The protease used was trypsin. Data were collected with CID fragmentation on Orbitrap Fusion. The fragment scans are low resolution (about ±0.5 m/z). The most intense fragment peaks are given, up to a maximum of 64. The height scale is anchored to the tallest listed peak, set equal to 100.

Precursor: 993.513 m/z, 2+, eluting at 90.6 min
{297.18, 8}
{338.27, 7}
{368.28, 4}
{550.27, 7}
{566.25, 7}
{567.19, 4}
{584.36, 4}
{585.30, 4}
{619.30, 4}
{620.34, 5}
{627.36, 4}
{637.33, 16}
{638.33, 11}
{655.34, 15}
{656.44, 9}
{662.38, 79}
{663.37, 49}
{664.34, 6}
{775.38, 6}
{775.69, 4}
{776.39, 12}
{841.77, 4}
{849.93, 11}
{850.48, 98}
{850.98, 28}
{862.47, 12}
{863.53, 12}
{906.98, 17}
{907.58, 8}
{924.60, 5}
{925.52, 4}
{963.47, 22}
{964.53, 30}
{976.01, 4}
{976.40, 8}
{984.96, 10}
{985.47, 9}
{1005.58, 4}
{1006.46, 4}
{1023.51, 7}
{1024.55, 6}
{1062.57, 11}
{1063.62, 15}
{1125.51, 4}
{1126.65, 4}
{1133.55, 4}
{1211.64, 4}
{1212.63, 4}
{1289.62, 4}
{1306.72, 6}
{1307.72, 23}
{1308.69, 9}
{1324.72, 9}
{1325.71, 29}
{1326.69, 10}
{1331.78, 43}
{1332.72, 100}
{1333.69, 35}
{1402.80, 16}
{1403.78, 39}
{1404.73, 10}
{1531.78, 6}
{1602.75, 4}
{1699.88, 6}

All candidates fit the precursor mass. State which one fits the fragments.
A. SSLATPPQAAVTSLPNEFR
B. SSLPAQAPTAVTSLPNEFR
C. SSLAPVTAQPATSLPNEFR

B

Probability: 0.99
Fragment assignments: b6-H2O = 566.25; b6 = 584.36; a7 = 627.36; b7-H2O = 637.33; b7 = 655.34; y5 = 662.38; y6 = 775.38; y16 2+ = 849.93; y7 = 862.47; y17 2+ = 906.98; b10-NH3 = 907.58; b10 = 924.60; b10 iso1 = 925.52; y8 = 963.47; b11-H2O = 1005.58; b11 = 1023.51; y9 = 1062.57; y10 = 1133.55; b13 = 1211.64; b14-H2O = 1306.72; b14-NH3 = 1307.72; b14-NH3 iso1 = 1308.69; b14 = 1324.72; y12 = 1331.78; y13 = 1402.80; b15-H2O = 1403.78